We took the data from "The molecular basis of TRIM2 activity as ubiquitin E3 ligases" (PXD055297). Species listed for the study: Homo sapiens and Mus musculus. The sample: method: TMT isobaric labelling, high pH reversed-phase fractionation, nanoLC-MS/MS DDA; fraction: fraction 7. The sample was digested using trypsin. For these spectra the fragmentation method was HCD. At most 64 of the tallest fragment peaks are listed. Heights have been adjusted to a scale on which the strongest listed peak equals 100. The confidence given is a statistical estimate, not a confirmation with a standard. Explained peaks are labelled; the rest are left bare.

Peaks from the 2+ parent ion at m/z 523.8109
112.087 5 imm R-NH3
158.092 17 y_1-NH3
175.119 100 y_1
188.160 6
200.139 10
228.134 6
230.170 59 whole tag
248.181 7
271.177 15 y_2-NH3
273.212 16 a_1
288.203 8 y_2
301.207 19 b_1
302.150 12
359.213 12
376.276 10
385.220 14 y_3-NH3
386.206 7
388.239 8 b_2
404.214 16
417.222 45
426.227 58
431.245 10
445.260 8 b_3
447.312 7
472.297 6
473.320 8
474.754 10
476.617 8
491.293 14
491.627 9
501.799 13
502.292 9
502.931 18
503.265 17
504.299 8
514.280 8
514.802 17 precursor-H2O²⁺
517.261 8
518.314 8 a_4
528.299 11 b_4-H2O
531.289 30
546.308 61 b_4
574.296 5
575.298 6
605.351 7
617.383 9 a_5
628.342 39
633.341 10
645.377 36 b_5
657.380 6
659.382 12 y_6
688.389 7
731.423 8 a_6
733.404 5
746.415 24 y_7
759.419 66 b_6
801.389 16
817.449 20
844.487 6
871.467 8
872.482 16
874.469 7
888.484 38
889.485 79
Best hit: (tmt)-ASGTVNIR
Match confidence: 0.99
PTMs: a TMT 6/10/11-plex tag on the N-terminus
Theoretical neutral mass: 1045.6083 Da
Protein's organism: Mus musculus
Measured neutral mass: 1045.607 Da
Order taken from the database: none